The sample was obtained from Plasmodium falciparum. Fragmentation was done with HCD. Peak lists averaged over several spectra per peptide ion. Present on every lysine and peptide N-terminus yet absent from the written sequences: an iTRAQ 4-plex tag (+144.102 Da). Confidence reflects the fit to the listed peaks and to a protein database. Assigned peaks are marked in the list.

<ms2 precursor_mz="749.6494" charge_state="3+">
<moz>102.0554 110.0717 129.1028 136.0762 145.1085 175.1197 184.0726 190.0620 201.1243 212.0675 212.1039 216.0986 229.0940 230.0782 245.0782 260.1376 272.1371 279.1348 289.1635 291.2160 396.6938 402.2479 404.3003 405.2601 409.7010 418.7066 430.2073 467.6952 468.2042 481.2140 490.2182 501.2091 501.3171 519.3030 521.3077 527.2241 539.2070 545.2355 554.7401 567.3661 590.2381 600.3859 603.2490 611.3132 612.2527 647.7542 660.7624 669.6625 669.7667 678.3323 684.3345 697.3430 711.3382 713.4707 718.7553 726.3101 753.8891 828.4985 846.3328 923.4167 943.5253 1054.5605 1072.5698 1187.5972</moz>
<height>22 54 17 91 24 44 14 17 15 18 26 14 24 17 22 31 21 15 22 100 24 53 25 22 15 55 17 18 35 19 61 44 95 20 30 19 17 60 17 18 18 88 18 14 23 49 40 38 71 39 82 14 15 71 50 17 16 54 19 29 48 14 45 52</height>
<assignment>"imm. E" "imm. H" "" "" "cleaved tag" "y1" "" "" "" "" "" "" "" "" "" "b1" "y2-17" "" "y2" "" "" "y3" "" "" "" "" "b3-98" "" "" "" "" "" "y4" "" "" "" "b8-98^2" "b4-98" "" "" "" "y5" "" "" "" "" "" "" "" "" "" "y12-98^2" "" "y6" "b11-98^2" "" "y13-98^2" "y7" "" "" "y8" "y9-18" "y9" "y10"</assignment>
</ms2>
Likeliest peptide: DTS(ph)DIS(ph)HDEDDLVVINR, probability 75% / DT(ph)SDIS(ph)HDEDDLVVINR, probability 25%
Too few site-determining ions to place the modification firmly.